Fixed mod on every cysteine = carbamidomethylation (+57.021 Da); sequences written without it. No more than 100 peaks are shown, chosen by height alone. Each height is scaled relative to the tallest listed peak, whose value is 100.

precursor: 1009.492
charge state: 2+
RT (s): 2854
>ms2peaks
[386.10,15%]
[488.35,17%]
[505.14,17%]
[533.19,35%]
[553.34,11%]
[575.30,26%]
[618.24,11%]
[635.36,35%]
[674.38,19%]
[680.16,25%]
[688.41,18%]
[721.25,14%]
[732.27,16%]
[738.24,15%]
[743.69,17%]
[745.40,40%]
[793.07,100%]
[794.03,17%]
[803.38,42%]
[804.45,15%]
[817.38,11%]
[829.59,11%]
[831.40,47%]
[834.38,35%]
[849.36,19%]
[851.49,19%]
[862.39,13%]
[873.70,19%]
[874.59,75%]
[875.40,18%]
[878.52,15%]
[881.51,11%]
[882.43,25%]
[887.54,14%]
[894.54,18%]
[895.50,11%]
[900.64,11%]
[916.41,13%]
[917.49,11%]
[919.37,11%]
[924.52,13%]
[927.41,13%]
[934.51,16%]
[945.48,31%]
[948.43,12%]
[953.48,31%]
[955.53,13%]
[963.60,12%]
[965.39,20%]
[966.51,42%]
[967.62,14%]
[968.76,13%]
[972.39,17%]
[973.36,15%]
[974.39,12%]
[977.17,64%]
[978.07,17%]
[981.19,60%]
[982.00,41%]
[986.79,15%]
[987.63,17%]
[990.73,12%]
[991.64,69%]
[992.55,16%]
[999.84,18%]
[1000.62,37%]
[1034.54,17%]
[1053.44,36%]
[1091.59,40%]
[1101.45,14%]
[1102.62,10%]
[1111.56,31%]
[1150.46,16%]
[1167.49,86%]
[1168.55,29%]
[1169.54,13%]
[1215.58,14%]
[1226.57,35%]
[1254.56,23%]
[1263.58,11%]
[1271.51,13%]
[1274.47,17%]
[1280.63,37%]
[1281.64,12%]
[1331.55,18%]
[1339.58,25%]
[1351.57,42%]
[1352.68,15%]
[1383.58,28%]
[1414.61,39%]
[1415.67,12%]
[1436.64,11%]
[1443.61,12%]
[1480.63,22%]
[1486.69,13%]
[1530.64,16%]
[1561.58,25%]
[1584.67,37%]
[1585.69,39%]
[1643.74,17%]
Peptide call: YLNFEAINSYEVDIEAK (very strong, 99%)
Molecular formula: C92H136N20O31
Peak labels: [(575.30, "y5"), (674.38, "y6"), (721.25, "b6-NH3"), (738.24, "b6"), (803.38, "y7"), (804.45, "y7 13C"), (834.38, "b7-NH3"), (851.49, "b7"), (948.43, "b8-NH3 or y8-H2O"), (965.39, "b8"), (966.51, "y8"), (967.62, "y8 13C"), (1000.62, "p-H2O++"), (1034.54, "b9-H2O"), (1053.44, "y9"), (1150.46, "y10-NH3"), (1167.49, "y10"), (1168.55, "y10 13C"), (1215.58, "b10"), (1263.58, "y11-NH3"), (1280.63, "y11"), (1281.64, "y11 13C"), (1351.57, "y12"), (1352.68, "y12 13C"), (1443.61, "b12"), (1480.63, "y13"), (1530.64, "a13"), (1643.74, "a14")]

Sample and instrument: Sample details: run type: standard; material: synthetic tryptic peptide pool. The measurements used Orbitrap Fusion ETD as the mass spectrometer and CID for fragmentation. Fragment tolerance: 0.5 m/z. Material: synthetic peptides.